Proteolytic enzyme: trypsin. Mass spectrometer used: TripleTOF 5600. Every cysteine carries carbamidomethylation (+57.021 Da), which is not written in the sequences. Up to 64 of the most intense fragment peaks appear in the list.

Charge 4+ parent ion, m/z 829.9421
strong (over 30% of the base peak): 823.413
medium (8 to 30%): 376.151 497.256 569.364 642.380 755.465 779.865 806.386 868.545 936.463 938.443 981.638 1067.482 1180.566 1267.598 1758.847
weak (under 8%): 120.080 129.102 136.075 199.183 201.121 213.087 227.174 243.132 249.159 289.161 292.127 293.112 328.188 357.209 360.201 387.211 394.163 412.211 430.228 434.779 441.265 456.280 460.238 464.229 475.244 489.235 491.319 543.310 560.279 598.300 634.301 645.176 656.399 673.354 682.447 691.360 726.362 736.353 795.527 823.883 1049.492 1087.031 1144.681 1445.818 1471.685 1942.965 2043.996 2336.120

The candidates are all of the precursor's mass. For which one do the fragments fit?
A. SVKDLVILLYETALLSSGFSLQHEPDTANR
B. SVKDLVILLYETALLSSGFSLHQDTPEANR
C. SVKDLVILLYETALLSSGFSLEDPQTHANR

Pick C, SVKDLVILLYETALLSSGFSLEDPQTHANR. Match counts for b and y ions: 25 for A, 26 for B and 31 for C.

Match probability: 0.99
Interpreted peaks:
imm F	120.080
imm Y	136.075
int(LS)	201.121
int(DP)	213.087
int(IL)	227.174
int(LE)	243.132
y2+	289.161
int(SGF)	292.127
int(YE)	293.112
int(DLV)	328.188
y3+	360.201
y7++	412.211
b4+	430.228
b8++	434.779
int(VKDL)	456.280
b9++	491.319
y4+	497.256
b5+	543.310
y5+	598.300
y11++	634.301
b6+	642.380
y6+	726.362
y13++	736.353
b7+	755.465
y14++	779.865
y7-NH3+	806.386
y7+	823.413
b8+	868.545
y17++	936.463
y8+	938.443
b9+	981.638
y9+	1067.482
y20++	1087.031
b10+	1144.681
y10+	1180.566
y11+	1267.598
b13+	1445.818
y13+	1471.685
y16+	1758.847
y18+	1942.965
y19+	2043.996
y21+	2336.120